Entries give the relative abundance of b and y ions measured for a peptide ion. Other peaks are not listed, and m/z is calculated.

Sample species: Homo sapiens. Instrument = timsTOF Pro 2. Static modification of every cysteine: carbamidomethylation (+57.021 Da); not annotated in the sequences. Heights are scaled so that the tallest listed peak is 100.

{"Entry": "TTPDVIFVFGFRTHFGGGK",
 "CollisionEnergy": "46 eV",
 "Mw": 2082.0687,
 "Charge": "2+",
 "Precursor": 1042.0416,
 "peaks": [[318.177,77,"y4"],[465.246,11,"y5"],[514.251,100,"b5"],[774.403,69,"b7"],[873.472,66,"b8"],[1006.522,96,"y9"],[1210.612,91,"y11"],[1456.748,84,"y13"]]}

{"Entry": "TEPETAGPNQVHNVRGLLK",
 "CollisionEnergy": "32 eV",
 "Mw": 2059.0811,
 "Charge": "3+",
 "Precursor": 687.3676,
 "peaks": [[231.098,39,"b2"],[328.150,49,"b3"],[457.193,17,"b4"],[685.472,18,"y6"],[687.902,36,"y12++"],[716.413,24,"y13++"],[751.931,22,"y14++"],[799.515,32,"y7"],[802.455,36,"y15++"],[844.411,72,"b16++"],[866.976,29,"y16++"],[915.503,100,"y17++"],[936.574,28,"y8"],[957.495,45,"b18++"],[1277.744,24,"y11"],[1431.818,43,"y13"]]}

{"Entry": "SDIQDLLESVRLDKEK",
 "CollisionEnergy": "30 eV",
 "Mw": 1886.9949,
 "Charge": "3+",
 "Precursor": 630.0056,
 "peaks": [[316.150,45,"b3"],[404.250,55,"y3"],[444.209,35,"b4"],[608.848,47,"y10++"],[628.828,100,"b11++"],[632.361,31,"y5"],[665.390,77,"y11++"],[685.370,70,"b12++"],[722.904,65,"y12++"],[742.883,59,"b13++"],[786.933,71,"y13++"],[843.475,59,"y14++"],[871.452,57,"b15++"],[900.989,47,"y15++"],[974.563,37,"y8"],[1103.605,68,"y9"]]}

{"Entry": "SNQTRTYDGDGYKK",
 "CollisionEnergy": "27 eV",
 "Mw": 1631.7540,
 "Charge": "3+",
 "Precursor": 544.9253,
 "peaks": [[330.141,88,"b3"],[391.688,16,"y7++"],[431.188,56,"b4"],[587.290,40,"b5"],[601.794,100,"y10++"],[652.318,79,"y11++"],[667.341,79,"y6"],[688.337,74,"b6"],[716.347,60,"y12++"],[773.368,70,"y13++"],[782.368,40,"y7"],[945.431,46,"y8"],[966.428,48,"b8"],[1023.449,94,"b9"]]}

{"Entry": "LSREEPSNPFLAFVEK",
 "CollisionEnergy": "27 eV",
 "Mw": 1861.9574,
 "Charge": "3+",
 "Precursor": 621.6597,
 "peaks": [[201.123,51,"b2"],[356.685,36,"b6++"],[375.224,43,"y3"],[457.222,100,"b8++"],[475.771,87,"y8++"],[505.749,58,"b9++"],[522.292,26,"y4"],[532.792,57,"y9++"],[579.283,60,"b10++"],[593.329,42,"y5"],[615.310,23,"b5"],[624.835,35,"y11++"],[635.825,30,"b11++"],[689.356,26,"y12++"],[706.413,62,"y6"],[799.394,79,"b7"],[853.482,26,"y7"],[913.437,81,"b8"],[950.535,54,"y8"],[1064.578,20,"y9"],[1151.609,39,"y10"],[1157.559,24,"b10"]]}

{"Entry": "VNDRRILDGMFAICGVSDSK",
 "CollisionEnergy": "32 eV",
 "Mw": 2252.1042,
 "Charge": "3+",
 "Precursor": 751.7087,
 "peaks": [[436.204,47,"y4"],[491.775,56,"b8++"],[542.261,79,"y10++"],[585.806,43,"b10++"],[592.294,49,"y6"],[659.340,76,"b11++"],[751.401,88,"b13++"],[752.324,62,"y7"],[754.432,74,"b6"],[831.416,100,"b14++"],[859.927,82,"b15++"],[909.461,24,"b16++"],[936.445,54,"y9"],[1010.491,64,"b18++"],[1054.007,90,"b19++"],[1170.605,25,"b10"]]}

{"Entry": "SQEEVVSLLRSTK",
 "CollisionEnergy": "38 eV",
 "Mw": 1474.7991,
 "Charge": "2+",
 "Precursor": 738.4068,
 "peaks": [[345.140,11,"b3"],[474.183,49,"b4"],[491.294,100,"y4"],[573.251,18,"b5"],[604.378,27,"y5"],[672.320,30,"b6"],[717.462,40,"y6"],[804.494,27,"y7"],[872.436,18,"b8"],[903.562,24,"y8"],[1002.631,41,"y9"],[1131.673,47,"y10"],[1228.653,30,"b11"],[1260.716,16,"y11"],[1329.701,41,"b12"]]}

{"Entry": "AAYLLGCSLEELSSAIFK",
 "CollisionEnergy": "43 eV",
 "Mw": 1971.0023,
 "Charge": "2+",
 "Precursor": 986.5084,
 "peaks": [[294.181,36,"y2"],[306.145,75,"b3"],[407.265,23,"y3"],[419.229,100,"b4"],[478.302,10,"y4"],[532.313,65,"b5"],[565.334,21,"y5"],[589.334,28,"b6"],[652.366,30,"y6"],[749.365,58,"b7"],[765.451,21,"y7"],[836.397,19,"b8"],[894.493,21,"y8"],[949.481,23,"b9"],[1023.536,94,"y9"],[1078.524,16,"b10"],[1136.620,33,"y10"],[1207.566,24,"b11"],[1223.652,39,"y11"],[1320.650,34,"b12"],[1383.682,9,"y12"],[1440.704,37,"y13"],[1553.788,24,"y14"],[1678.836,12,"b16"]]}

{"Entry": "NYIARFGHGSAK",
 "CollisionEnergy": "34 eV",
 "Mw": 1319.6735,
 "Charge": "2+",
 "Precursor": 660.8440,
 "peaks": [[362.203,96,"y4"],[391.198,94,"b3"],[556.284,75,"y6"],[703.352,47,"y7"],[930.490,63,"y9"],[1016.506,100,"b9"],[1043.574,62,"y10"],[1174.575,48,"b11"]]}